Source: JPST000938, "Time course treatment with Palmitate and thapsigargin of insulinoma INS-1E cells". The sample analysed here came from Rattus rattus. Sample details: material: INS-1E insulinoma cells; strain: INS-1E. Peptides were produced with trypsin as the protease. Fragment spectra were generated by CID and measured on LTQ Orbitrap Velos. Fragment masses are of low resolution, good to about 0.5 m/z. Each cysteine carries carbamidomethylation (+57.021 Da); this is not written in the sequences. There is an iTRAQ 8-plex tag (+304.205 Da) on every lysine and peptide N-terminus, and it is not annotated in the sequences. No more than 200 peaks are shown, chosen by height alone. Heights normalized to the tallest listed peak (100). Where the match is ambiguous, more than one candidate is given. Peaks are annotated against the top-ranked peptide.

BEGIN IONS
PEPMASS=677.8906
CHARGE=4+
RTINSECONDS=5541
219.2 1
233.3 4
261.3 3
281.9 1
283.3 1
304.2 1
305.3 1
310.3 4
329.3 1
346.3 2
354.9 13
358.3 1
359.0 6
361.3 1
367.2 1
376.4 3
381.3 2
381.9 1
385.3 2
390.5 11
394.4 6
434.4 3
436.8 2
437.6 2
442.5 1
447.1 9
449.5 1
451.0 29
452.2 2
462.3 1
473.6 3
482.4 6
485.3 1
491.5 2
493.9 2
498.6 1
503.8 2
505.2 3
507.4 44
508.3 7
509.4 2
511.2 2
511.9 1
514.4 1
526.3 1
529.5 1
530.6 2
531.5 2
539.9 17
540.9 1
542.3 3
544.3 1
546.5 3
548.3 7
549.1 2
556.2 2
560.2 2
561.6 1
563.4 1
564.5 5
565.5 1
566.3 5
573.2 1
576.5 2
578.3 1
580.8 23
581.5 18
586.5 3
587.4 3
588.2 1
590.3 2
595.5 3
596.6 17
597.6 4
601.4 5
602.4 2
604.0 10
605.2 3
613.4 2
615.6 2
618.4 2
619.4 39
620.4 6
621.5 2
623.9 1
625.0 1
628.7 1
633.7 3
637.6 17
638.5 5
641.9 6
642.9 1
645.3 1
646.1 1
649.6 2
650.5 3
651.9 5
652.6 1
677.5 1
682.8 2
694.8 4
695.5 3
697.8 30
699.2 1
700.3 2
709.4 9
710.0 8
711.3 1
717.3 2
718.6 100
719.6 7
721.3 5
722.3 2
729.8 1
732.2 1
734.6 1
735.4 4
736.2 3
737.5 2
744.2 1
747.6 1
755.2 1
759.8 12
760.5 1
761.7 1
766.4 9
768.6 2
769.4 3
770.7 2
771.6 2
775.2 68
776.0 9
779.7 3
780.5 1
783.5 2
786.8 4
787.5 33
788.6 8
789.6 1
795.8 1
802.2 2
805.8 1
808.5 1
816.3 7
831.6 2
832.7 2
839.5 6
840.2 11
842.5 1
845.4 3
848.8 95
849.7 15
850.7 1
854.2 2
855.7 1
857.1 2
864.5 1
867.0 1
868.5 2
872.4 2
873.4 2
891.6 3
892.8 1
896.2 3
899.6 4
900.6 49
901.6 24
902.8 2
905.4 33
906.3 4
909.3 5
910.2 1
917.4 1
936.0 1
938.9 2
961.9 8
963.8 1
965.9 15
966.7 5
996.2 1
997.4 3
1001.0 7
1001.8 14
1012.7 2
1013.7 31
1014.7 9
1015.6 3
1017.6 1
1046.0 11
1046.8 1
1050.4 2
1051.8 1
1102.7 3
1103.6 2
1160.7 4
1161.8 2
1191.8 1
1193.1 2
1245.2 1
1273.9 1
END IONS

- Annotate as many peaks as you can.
  354.9 y3^2; 390.5 y4^2; 434.4 b1; 447.1 y5^2; 451.0 b6^2; 507.4 b7^2; 539.9 y7^2; 548.3 b2; 549.1 b2 M+1; 596.6 y8^2; 601.4 b3-H2O; 604.0 y13^3; 619.4 b3; 620.4 b3 M+1; 637.6 b9^2; 697.8 y16^3; 709.4 y10-H2O^2; 718.6 y10^2; 759.8 b11^2; 775.2 y11^2; 779.7 y4; 780.5 y4 M+1; 787.5 b5; 788.6 b5 M+1; 848.8 y12^2; 900.6 b6; 901.6 b6 M+1; 905.4 y13^2; 961.9 y14^2; 965.9 b15^2; 1013.7 b7; 1014.7 b7 M+1; 1046.0 y16^2; 1160.7 b8; 1161.8 b8 M+1

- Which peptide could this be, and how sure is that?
  1. ENAPAIIFIDEIDAIATKR: confident, 99%